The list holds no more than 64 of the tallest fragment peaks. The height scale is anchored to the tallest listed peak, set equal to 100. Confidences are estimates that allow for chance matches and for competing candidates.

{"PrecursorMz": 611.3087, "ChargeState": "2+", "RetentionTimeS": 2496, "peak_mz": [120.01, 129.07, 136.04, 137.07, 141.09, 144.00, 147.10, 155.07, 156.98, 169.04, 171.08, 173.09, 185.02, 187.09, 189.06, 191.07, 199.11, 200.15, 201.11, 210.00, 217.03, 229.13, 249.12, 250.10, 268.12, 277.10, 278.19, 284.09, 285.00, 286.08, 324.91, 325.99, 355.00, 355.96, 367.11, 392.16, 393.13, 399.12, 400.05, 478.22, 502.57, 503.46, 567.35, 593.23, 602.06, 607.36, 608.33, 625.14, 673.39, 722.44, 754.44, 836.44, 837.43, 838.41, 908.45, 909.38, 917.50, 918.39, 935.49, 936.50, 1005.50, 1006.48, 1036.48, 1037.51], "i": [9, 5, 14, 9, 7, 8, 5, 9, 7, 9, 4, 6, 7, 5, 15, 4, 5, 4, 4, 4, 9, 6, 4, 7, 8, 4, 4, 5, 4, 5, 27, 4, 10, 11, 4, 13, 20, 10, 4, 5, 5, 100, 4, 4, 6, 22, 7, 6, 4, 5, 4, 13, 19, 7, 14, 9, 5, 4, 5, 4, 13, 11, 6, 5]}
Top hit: DTPADDPELLK(+8)
Match probability: 0.99
Other contenders: none found
PTMs: a heavy SILAC label on K11
Elemental formula: C46[13C]6H84N10[15N]2O21
Calculated mass: 1220.6016 Da
Error: +1.0 ppm
Share of listed intensity explained: 46%
Protein match: DNA-directed RNA polymerase I subunit RPA190 (RPA190, P10964)
Protein's organism: Saccharomyces cerevisiae
Neutral mass: 1220.603 Da
What each peak is:
- y9^2+, 503.46
- y5, 607.36
- y7, 837.43
- a2, 189.06
- y8, 908.45
- y9, 1005.50
- y9 isotope, 1006.48
- y8 isotope, 909.38
- y1, 155.07
- b2, 217.03
- y2, 268.12
- y5 isotope, 608.33
- y7 isotope, 838.41
- y2-18, 250.10
- a3, 286.08
- y6, 722.44
- b2-18, 199.11
- b4-18, 367.11

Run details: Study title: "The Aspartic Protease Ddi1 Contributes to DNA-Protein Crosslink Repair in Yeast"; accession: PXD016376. In terms of species, the sample is from Saccharomyces cerevisiae. The sample: material: chromatin fraction. Protease used: trypsin. Setup: Orbitrap Fusion, HCD. Fragment masses are of low resolution, good to about 0.5 m/z.